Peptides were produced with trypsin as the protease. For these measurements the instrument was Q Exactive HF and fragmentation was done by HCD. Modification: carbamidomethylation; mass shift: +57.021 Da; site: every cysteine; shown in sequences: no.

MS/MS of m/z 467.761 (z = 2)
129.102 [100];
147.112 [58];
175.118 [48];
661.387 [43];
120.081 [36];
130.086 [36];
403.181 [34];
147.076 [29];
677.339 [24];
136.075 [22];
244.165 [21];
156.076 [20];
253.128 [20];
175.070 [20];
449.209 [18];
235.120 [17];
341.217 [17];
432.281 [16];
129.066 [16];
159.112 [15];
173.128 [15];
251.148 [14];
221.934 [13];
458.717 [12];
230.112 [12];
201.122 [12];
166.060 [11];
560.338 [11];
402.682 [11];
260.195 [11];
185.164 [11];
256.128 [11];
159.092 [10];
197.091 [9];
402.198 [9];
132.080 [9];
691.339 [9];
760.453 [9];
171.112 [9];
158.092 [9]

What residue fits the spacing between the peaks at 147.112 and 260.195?
The two peaks differ by 113.083; this matches leucine or isoleucine (L/I), residue mass 113.084.

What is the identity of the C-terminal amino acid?
K, lysine.

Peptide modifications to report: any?
None.

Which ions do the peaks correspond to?
* 129.102 = y1-H2O
* 130.086 = y1-NH3
* 147.076 = a2
* 147.112 = y1
* 175.070 = b2
* 256.128 = b3-H2O
* 260.195 = y2
* 402.198 = internal TQTA
* 432.281 = y4
* 560.338 = y5
* 661.387 = y6
* 760.453 = y7

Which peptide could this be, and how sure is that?
SSVTQTALK - 99%

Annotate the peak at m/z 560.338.
The ion y5 accounts for m/z 560.338: the last 5 residues (QTALK), charge 1+.